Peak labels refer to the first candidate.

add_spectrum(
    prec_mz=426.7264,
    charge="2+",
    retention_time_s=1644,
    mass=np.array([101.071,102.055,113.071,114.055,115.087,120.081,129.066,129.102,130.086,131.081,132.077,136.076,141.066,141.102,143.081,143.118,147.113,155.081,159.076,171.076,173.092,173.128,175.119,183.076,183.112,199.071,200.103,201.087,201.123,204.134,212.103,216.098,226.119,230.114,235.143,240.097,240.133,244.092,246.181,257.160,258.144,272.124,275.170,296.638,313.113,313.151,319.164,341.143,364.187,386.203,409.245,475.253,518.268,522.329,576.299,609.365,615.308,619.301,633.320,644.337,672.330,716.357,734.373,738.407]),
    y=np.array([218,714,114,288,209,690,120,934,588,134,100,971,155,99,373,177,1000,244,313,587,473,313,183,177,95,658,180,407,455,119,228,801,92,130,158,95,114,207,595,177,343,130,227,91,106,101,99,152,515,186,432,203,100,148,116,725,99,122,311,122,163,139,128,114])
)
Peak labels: immonium E = 102.055 | y1-H2O = 129.102 | y1-NH3 = 130.086 | immonium Y = 136.076 | y1 = 147.113 | a2 = 216.098 | b2 = 244.092 | y2 = 246.181 | b3-H2O = 313.113 | int. SLY = 364.187 | y3 = 409.245 | y4 = 522.329 | y5 = 609.365 | y6 = 738.407
Peptide: (cam)-GESLYVK - likely

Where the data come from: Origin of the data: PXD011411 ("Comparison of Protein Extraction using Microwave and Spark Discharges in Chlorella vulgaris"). Sample species: Chlorella vulgaris. Experimental condition: material: whole cells; treatment: spark discharge; extract: pellet; time: directly processed. The proteins had been digested by trypsin. Peptides were fragmented with HCD and the spectra were recorded on Q Exactive.